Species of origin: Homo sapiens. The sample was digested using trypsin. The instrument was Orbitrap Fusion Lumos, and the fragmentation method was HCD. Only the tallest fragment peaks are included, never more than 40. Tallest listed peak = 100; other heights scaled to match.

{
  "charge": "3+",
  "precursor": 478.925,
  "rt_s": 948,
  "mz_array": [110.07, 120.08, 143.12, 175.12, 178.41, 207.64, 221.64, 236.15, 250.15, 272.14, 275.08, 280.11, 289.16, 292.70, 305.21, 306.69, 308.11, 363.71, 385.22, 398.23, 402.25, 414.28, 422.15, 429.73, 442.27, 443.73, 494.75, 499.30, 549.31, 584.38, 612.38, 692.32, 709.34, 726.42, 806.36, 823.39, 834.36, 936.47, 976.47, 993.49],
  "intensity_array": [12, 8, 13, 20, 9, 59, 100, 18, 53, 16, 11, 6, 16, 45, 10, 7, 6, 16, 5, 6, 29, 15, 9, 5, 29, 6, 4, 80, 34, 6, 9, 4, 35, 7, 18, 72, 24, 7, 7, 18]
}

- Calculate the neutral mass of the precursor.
  In daltons, 1433.753, from (m/z − 1.00728) × 3.

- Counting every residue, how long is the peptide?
  9 residues in total.

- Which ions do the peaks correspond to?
  110.07 is Imm-H; 120.08 is Imm-F; 175.12 is y1; 221.64 is b1++; 250.15 is b2++; 272.14 is y2-NH3; 275.08 is internal NC(cam); 280.11 is internal C(cam)F-CO; 289.16 is y2; 305.21 is cleaved tag; 306.69 is b3++; 308.11 is internal C(cam)F; 363.71 is b4++; 385.22 is y3-NH3; 402.25 is y3; 414.28 is a1; 422.15 is internal NC(cam)F; 442.27 is b1; 443.73 is b5++; 499.30 is b2; 549.31 is y4; 584.38 is a3; 612.38 is b3; 692.32 is y5-NH3; 709.34 is y5; 726.42 is b4; 806.36 is y6-NH3; 823.39 is y6; 936.47 is y7; 976.47 is y8-NH3; 993.49 is y8

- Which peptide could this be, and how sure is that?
  (tmtpro)-HGINC(cam)FINR 0.99

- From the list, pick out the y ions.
  y1, y2, y3, y4, y5, y6, y7 and y8.